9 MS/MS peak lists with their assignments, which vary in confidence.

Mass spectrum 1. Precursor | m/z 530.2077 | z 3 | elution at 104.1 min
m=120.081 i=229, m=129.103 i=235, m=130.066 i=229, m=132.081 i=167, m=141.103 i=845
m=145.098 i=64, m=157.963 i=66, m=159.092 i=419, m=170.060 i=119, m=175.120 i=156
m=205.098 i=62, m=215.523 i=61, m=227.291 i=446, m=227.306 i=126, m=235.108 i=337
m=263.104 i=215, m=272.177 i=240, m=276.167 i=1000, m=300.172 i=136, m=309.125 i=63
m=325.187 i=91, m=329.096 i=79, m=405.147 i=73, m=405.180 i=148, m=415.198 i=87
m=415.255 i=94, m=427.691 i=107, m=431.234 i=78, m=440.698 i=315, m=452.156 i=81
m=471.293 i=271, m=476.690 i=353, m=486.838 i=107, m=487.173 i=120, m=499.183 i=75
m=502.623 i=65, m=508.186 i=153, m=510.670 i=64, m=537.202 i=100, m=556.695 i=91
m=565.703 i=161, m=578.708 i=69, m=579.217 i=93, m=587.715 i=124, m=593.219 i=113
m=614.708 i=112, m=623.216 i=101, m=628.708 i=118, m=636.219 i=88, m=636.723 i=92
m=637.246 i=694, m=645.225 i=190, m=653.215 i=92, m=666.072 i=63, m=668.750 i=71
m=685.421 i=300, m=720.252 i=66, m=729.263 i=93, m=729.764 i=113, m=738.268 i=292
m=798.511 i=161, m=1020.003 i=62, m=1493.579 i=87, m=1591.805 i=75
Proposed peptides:
* LWDDGVIDPC(mmts)DTR + a calcium ion in place of two protons (+37.947 Da) (site open) [good, 90%]
Assigned peaks:
  159.09 W immonium
  175.12 y1
  272.18 a2
  276.17 y2
  300.17 b2
  415.20 b3
  452.16 y7++
  578.71 y10-H2O++
  587.72 y10++
  636.22 y11-H2O++
  636.72 y11-H2O++ 13C
  637.25 y5
  645.23 y11++
  729.26 y12-H2O++
  729.76 y12-H2O++ 13C
  738.27 y12++

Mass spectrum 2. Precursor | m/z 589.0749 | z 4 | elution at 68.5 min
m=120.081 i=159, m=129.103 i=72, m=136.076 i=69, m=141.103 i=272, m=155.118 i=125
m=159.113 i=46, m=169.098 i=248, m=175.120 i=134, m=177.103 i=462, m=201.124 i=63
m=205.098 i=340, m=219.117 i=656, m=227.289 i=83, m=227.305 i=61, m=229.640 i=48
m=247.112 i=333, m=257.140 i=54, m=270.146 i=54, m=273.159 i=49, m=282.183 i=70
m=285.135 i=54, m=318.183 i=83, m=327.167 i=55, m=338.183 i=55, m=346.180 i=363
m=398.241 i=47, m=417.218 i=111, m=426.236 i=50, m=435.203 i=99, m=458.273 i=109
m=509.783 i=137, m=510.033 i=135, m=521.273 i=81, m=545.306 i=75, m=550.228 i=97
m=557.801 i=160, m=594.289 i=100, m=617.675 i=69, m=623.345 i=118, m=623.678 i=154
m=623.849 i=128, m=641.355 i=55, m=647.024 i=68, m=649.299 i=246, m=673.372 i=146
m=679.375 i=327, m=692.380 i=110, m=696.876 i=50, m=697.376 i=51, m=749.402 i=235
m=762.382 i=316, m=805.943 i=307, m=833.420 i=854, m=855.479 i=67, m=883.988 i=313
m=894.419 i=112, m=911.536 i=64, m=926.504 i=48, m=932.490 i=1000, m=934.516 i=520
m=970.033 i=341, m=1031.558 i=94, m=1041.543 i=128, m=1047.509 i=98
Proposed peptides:
* GFLPATGVLNH(ox)YRPVAVSPSVR [tentative, 50%]
* GFLPATGVLNHYRP(ox)VAVSPSVR [speculative, 15%]
Assigned peaks (best match):
  120.08 F immonium
  136.08 Y immonium
  175.12 y1
  177.10 a2
  205.10 b2
  229.64 y4++
  270.15 internal-PAT
  273.16 y5++
  282.18 internal-LPA
  318.18 b3
  327.17 internal-PATG
  426.24 internal-PATGV
  458.27 y4
  509.78 y19++++
  510.03 y19++++ 13C
  545.31 y5
  623.35 y17+++
  623.68 y17+++ 13C
  647.02 y18+++
  679.38 y19+++
  692.38 y12++
  749.40 y13++
  805.94 y14++
  855.48 y15++
  883.99 y16++
  911.54 y9
  934.52 y17++
  970.03 y18++
  1031.56 b20-H2O++

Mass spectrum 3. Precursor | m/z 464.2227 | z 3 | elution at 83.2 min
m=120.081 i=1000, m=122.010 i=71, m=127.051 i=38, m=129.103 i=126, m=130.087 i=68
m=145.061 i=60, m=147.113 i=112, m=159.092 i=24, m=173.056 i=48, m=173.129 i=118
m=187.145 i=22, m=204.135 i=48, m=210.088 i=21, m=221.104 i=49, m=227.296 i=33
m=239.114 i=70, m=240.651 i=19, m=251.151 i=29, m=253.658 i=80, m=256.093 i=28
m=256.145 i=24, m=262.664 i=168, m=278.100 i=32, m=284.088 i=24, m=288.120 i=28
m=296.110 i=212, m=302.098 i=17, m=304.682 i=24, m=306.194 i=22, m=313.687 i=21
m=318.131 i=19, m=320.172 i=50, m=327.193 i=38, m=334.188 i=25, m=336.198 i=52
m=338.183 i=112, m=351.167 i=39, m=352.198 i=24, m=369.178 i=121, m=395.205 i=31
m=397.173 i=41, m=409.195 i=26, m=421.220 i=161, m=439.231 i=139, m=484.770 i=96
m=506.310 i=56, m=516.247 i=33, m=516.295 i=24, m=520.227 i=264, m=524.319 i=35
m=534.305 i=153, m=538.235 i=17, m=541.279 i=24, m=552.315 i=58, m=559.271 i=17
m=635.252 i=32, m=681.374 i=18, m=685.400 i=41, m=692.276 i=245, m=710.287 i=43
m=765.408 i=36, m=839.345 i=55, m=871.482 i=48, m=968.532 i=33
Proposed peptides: no reliable match

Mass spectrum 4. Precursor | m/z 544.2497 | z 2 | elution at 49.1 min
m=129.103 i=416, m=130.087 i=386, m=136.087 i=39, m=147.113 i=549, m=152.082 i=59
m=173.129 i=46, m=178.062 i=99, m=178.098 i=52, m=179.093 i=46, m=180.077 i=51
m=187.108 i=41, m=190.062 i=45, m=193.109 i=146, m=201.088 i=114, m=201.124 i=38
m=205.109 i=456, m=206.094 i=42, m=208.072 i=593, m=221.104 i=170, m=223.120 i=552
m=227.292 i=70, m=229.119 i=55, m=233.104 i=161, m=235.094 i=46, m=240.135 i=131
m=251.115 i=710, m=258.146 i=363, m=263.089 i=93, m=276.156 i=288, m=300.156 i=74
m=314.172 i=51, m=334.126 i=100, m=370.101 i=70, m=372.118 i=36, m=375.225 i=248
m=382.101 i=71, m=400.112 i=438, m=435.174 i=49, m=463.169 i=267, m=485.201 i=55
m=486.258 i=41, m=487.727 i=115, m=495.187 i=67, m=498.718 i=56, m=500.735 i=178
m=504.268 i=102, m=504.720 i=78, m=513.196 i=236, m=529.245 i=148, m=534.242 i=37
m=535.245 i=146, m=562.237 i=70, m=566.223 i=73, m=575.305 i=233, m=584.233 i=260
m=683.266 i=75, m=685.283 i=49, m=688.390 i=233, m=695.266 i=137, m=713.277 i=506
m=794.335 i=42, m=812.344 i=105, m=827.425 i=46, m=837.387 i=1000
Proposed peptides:
* (+26)-SHC(mmts)IAEVEK [good, 90%]
Protein match: Albumin (ALB, P02769)
Assigned peaks:
  129.10 y1-H2O
  130.09 y1-NH3
  147.11 y1
  201.09 internal-AE
  201.12 internal-EV-CO
  223.12 a2
  229.12 internal-EV
  233.10 b2-H2O
  235.09 internal-C(mmts)I-CO
  251.12 b2
  258.15 y2-H2O
  263.09 internal-C(mmts)I
  276.16 y2
  300.16 internal-AEV
  314.17 internal-IAE
  334.13 internal-C(mmts)IA
  372.12 a3
  375.23 y3
  382.10 b3-H2O
  400.11 b3
  463.17 internal-C(mmts)IAE
  485.20 a4
  486.26 y4-H2O
  487.73 y8++
  495.19 b4-H2O
  504.27 y4
  513.20 b4
  535.25 prec-H2O++
  566.22 b5-H2O
  575.31 y5
  584.23 b5
  685.28 a6
  688.39 y6
  695.27 b6-H2O
  713.28 b6
  794.34 b7-H2O
  812.34 b7
  837.39 y7

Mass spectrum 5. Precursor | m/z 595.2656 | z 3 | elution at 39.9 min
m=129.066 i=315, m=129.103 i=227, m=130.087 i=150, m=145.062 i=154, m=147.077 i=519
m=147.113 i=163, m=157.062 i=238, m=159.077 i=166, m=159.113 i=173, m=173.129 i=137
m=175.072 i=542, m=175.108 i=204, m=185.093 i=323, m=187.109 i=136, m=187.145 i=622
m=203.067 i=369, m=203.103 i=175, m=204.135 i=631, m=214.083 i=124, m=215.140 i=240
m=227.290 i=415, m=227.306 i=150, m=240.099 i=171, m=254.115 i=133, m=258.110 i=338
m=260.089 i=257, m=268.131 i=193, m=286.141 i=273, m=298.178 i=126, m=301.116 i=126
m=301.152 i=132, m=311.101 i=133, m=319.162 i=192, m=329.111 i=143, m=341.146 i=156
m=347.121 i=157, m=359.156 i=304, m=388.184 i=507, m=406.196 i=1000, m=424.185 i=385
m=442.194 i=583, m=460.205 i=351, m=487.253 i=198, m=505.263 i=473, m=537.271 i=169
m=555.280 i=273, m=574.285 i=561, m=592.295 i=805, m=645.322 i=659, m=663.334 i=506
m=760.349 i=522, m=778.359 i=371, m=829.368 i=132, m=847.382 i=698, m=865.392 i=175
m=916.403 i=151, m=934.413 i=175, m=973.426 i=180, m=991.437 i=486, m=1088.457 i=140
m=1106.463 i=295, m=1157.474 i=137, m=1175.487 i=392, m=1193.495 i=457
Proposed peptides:
* SSTTTISDGSS(-h2o)DASVSDGK [speculative, 30%]
* SSTTTISDGSSD(-h2o)ASVSDGK [speculative, 20%]
* SSTTTISDGSSDAS(-h2o)VSDGK [speculative, 15%]
* SSTTTISDGSSDASVS(-h2o)DGK [speculative, 5%]
Assigned peaks (best match):
  129.10 y1-H2O
  130.09 y1-NH3
  145.06 internal-GS
  147.08 a2
  147.11 y1
  157.06 b2-H2O
  159.08 internal-AS
  175.07 b2
  175.11 internal-TT-CO
  185.09 internal-TT-H2O
  187.11 y2-NH3
  187.15 internal-TI-CO
  203.07 internal-SD
  203.10 internal-TT
  204.14 y2
  214.08 internal-GSS(-h2o)
  215.14 internal-TI
  258.11 b3-H2O
  260.09 internal-SDG
  301.15 y3-H2O
  319.16 y3
  329.11 internal-DGSS(-h2o)
  347.12 internal-SDGS
  359.16 b4-H2O
  388.18 y4-H2O
  406.20 y4
  460.21 b5-H2O
  487.25 y5-H2O
  505.26 y5
  574.29 y6-H2O
  592.30 y6
  645.32 y7-H2O
  663.33 y7
  760.35 y8-H2O
  778.36 y8
  829.37 y9-H2O
  847.38 y9
  916.40 y10-H2O
  934.41 y10
  973.43 y11-H2O
  991.44 y11
  1088.46 y12-H2O
  1106.46 y12
  1175.49 y13-H2O
  1193.50 y13

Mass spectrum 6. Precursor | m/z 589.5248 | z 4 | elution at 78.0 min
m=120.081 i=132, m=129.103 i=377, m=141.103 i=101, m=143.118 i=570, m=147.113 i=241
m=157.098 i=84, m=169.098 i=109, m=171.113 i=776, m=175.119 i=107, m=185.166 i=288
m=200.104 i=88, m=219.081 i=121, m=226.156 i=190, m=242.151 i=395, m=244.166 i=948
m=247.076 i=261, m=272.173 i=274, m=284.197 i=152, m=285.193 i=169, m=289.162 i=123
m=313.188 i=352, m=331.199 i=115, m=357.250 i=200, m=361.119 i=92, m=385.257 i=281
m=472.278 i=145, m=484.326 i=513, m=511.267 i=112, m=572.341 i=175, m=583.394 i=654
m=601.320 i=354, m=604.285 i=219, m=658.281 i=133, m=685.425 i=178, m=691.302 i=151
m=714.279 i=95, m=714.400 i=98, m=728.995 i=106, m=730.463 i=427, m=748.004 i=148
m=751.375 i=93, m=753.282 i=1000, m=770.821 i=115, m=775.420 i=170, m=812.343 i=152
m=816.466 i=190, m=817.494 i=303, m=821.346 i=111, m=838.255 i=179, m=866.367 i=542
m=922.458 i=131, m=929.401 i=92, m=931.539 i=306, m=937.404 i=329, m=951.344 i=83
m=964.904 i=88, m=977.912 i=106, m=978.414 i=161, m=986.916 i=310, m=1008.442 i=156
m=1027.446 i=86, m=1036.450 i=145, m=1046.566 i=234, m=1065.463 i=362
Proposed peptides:
* LGLVDDEDTKTEGETIEDLPK + a calcium ion in place of two protons (+37.947 Da) (site open) [good, 90%]
Assigned peaks:
  129.10 y1-H2O
  143.12 a2
  147.11 y1
  171.11 b2
  226.16 y2-H2O
  244.17 y2
  284.20 b3
  313.19 internal-TKT-H2O
  331.20 internal-TKT
  357.25 y3
  472.28 y4
  601.32 y5
  658.28 y17+++
  691.30 y18+++
  714.40 y6
  729.00 y19+++
  748.00 y20+++
  770.82 b14++
  812.34 b15-H2O++
  821.35 b15++
  929.40 y16++
  977.91 y17-H2O++
  978.41 y17-H2O++ 13C
  986.92 y17++
  1027.45 y18-H2O++
  1036.45 y18++

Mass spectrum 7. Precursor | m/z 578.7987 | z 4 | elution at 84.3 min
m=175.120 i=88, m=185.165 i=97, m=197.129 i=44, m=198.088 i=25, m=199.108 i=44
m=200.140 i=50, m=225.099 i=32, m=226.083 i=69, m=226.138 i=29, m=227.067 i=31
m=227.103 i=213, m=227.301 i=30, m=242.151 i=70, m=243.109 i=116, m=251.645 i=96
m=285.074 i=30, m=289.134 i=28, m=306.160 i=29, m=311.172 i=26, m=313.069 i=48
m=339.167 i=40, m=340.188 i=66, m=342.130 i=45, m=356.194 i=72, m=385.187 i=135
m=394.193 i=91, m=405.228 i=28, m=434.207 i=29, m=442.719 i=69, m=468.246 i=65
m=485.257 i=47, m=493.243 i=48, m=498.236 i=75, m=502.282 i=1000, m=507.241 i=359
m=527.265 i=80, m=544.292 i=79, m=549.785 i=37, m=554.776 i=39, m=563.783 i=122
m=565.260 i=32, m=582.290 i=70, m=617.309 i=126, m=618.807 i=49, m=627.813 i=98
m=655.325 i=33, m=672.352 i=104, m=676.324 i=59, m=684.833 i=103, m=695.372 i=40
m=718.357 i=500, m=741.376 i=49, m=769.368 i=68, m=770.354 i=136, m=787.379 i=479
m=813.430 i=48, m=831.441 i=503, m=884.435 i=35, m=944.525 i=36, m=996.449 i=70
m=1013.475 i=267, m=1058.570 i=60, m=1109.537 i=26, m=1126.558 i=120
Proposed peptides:
* QAK(me2)GMQDPEIQNILTDPVMR [fair, 80%]
Assigned peaks:
  175.12 y1
  197.13 internal-PV
  199.11 internal-PE-CO
  227.10 internal-PE
  242.15 internal-IQ
  243.11 internal-QN
  251.65 y4++
  289.13 y2-NH3
  306.16 y2
  340.19 internal-PEI
  342.13 internal-DPE
  356.19 internal-IQN
  385.19 b7-H2O++
  394.19 b7++
  405.23 y3
  434.21 b8-NH3++
  442.72 b8++
  468.25 internal-PEIQ
  485.26 y4-NH3
  498.24 b9-H2O++
  502.28 y4
  507.24 b9++
  527.27 b5-NH3
  544.29 b5
  554.78 b10-H2O++
  563.78 b10++
  582.29 internal-PEIQN
  617.31 y5
  618.81 b11-H2O++
  627.81 b11++
  655.33 b6-NH3
  672.35 b6
  676.32 b12-NH3++
  684.83 b12++
  695.37 internal-PEIQNI
  718.36 y6
  741.38 b13++
  769.37 b7-H2O
  770.35 b7-NH3
  787.38 b7
  813.43 y7-H2O
  831.44 y7
  884.44 b8
  944.53 y8
  996.45 b9-NH3
  1013.48 b9
  1058.57 y9
  1109.54 b10-NH3
  1126.56 b10

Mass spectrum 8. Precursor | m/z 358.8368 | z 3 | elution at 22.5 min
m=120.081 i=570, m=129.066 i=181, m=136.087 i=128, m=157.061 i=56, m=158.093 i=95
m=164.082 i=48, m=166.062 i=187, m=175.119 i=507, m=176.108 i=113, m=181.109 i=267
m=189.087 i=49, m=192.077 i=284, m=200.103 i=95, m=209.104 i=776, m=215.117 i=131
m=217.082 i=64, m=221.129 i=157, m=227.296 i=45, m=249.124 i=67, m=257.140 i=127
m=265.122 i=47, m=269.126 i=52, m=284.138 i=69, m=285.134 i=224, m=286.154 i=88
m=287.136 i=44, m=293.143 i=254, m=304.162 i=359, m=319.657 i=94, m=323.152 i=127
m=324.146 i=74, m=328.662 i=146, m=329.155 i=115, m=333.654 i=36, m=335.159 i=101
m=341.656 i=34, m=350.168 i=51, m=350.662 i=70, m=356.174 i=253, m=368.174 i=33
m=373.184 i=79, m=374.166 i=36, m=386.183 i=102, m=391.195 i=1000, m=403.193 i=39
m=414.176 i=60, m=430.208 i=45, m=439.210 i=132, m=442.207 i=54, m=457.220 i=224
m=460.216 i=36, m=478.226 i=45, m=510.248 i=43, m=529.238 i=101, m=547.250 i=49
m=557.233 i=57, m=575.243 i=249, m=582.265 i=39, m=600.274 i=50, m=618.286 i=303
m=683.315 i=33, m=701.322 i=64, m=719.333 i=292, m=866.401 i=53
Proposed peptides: none found

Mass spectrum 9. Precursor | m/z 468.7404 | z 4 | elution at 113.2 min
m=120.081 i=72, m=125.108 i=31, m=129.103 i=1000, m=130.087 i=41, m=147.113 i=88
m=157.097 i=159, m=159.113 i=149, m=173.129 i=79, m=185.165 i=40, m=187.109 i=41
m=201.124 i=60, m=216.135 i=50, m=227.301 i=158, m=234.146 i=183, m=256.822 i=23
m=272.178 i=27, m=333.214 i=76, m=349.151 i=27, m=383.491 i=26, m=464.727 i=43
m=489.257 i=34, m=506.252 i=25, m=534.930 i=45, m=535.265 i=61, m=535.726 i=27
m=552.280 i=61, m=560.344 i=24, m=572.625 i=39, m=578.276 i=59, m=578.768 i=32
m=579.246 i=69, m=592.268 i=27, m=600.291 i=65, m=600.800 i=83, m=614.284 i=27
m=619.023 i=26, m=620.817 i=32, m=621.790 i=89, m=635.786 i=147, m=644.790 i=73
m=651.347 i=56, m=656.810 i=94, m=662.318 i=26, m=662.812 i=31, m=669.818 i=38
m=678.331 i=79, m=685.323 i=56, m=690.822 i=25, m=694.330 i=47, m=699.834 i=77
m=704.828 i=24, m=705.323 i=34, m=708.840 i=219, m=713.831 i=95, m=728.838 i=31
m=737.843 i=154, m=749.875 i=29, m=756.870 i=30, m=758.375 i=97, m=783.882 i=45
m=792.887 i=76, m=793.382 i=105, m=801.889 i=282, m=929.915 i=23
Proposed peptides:
* GVLSVSEFVLAGDNLVSK with a calcium ion in place of two protons (+37.947 Da) (unlocalised) [good, 90%]
Assigned peaks:
  120.08 F immonium
  129.10 a2
  130.09 y1-NH3
  147.11 y1
  157.10 b2
  159.11 internal-SV-CO
  173.13 internal-LS-CO
  187.11 internal-SV
  201.12 internal-LS
  216.14 y2-H2O
  234.15 y2
  333.21 y3
  560.34 y5
  600.80 y11++
  656.81 y12-NH3++
  699.83 y13-H2O++
  708.84 y13++
  758.38 y14++
  792.89 y15-H2O++
  793.38 y15-NH3++
  801.89 y15++

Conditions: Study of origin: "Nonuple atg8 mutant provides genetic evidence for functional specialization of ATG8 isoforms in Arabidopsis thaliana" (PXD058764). The sample material stems from Arabidopsis thaliana. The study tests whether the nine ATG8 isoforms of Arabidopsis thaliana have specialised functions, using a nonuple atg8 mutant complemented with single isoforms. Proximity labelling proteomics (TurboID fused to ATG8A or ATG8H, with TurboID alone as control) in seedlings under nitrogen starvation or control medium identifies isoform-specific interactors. Experimental condition: strain: Col-0; material: seedlings, 7-day-old; extract: streptavidin pull-down of biotinylated proteins, on-bead trypsin digest. Digestion protease: trypsin. Acquisition: HCD on Orbitrap Exploris 480.